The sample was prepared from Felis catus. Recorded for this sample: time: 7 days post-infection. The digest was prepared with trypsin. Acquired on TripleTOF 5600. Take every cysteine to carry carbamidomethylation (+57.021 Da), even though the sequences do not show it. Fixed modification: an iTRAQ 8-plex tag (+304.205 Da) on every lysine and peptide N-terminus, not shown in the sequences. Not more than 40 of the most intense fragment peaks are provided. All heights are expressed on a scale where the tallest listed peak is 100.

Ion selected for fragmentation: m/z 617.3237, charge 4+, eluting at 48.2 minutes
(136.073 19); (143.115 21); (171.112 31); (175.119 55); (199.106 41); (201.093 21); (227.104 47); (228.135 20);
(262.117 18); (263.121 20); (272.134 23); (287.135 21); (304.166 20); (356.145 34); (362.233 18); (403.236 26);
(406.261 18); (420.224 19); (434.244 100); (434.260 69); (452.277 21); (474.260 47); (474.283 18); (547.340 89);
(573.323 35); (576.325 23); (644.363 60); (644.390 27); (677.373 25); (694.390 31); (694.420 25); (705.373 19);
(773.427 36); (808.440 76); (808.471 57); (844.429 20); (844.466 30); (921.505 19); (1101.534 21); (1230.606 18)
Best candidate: EIFNIAFPEEQAEAVAVER, 0.99
Mods: only the fixed ones
Error: -3.6 ppm
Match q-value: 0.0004
Precursor neutral mass: 2465.266 Da
Labelled peaks: internal AV (171.11), y1 (175.12), internal PE (227.10), internal NI (228.14), y2-NH3 (287.14), y2 (304.17), y3 (403.24), a1 (406.26), b1 (434.26), y4 (474.26), b2 (547.34), y6 (644.36), b3 (694.42), y7 (773.43), b4 (808.44), y8 (844.47), y10 (1101.53), y11 (1230.61)